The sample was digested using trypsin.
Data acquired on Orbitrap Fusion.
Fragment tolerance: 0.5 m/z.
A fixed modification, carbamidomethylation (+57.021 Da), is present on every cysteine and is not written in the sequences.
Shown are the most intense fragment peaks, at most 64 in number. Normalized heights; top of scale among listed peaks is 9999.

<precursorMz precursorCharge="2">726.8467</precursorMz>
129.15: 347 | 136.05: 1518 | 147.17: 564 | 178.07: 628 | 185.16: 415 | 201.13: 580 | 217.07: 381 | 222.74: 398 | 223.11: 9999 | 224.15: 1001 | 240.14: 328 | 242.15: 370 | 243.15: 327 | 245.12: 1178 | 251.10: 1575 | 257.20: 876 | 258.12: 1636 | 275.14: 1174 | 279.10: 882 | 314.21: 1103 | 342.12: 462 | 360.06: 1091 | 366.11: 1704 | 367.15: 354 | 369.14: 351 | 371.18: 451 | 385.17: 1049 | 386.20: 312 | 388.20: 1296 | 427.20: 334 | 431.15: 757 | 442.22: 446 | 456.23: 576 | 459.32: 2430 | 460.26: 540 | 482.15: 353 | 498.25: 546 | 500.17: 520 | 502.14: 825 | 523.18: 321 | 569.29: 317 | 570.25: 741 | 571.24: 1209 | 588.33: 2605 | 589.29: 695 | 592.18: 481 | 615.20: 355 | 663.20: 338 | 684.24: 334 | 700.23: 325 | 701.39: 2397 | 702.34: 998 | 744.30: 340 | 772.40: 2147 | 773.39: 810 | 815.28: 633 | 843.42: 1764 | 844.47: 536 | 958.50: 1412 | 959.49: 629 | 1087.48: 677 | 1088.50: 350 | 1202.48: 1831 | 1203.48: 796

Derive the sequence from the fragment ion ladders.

Given a precursor m/z of 726.8467 and a charge of 2+, the neutral mass equals 1451.679 Da.

y-ion series, C-terminus onward, starting at 19.018 (water plus a proton):
y1 147.17: +128.15 = K/Q
y2 275.14: +127.97 = K/Q
y3 388.20: +113.06 = L/I
y4 459.32: +71.12 = A
y5 588.33: +129.01 = E
y6 701.39: +113.06 = L/I
y7 772.40: +71.01 = A
y8 843.42: +71.02 = A
y9 958.50: +115.08 = D
y10 1087.48: +128.98 = E
y11 1202.48: +115.00 = D
MH+ - last y ion: 250.21 = a gap that could be H + L/I, or S + Y

b-ion series, N-terminus onward, starting at 1.007 (a proton):
b2 251.10: +250.09 = a gap that could be H + L/I, or S + Y
b3 366.11: +115.01 = D

Putting the steps together: <gap 250.09>DEDAALEAL(K/Q)(K/Q). This is not a full sequence. I and L are not distinguished.

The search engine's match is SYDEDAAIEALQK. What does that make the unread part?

SY accounts for the 250.09 gap (calc. 250.095).
The peptide's calculated mass is 1451.678 Da.

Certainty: 99%
Peak assignments: 147.17: y1; 275.14: y2; 388.20: y3; 459.32: y4; 588.33: y5; 701.39: y6; 772.40: y7; 843.42: y8; 958.50: y9; 1087.48: y10; 1202.48: y11; 251.10: b2; 366.11: b3; 129.15: y1-H2O; 257.20: y2-H2O; 258.12: y2-NH3; 371.18: y3-NH3; 442.22: y4-NH3; 570.25: y5-H2O; 571.24: y5-NH3; 592.18: b5-H2O; 663.20: b6-H2O; 223.11: a2; 136.05: immonium Y; 367.15: b3 isotope; 460.26: y4 isotope; 589.29: y5 isotope; 702.34: y6 isotope; 773.39: y7 isotope; 844.47: y8 isotope; 959.49: y9 isotope; 1088.50: y10 isotope; 1203.48: y11 isotope